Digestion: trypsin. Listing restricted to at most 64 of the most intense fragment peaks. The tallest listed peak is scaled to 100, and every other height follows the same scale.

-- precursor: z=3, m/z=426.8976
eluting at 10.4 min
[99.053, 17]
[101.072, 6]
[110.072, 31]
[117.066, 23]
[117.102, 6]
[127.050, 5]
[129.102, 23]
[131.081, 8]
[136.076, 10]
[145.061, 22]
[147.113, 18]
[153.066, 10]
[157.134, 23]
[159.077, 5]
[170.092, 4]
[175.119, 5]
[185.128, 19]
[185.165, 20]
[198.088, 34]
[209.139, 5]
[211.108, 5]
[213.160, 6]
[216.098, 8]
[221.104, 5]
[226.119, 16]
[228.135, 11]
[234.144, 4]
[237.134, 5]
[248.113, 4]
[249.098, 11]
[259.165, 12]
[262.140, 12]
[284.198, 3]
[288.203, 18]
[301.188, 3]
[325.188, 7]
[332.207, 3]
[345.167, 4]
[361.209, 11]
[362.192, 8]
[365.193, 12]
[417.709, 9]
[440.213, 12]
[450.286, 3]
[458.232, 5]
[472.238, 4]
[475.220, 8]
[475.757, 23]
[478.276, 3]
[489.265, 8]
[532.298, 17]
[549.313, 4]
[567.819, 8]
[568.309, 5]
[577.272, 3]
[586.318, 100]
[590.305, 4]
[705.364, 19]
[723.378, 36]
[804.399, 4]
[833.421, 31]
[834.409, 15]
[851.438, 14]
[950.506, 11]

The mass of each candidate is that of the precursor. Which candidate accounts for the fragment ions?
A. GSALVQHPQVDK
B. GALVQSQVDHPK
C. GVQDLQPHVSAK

A
Matched b and y ion counts: 14 for A, 3 for B and 1 for C.

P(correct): 0.99
Peak labels: 101.072 imm. Q | 110.072 imm. H | 117.066 a2 | 127.050 b2-H2O | 129.102 y1-H2O | 131.081 internal SA-CO | 145.061 b2 | 147.113 y1 | 157.134 internal AL-CO | 159.077 internal SA | 185.128 internal AL | 185.165 internal LV-CO | 198.088 b3-H2O | 213.160 internal LV | 216.098 b3 | 226.119 internal PQ | 228.135 internal VQ | 262.140 y2 | 284.198 internal ALV | 325.188 internal PQV | 361.209 y3 | 362.192 y6++ | 365.193 internal VQH | 417.709 y7-NH3++ | 440.213 internal PQVD | 472.238 y4-NH3 | 475.757 y8++ | 478.276 internal LVQH | 489.265 y4 | 532.298 y9++ | 567.819 y10++ | 568.309 y5-H2O | 586.318 y5 | 705.364 y6-H2O | 723.378 y6 | 833.421 y7-H2O | 834.409 y7-NH3 | 851.438 y7 | 950.506 y8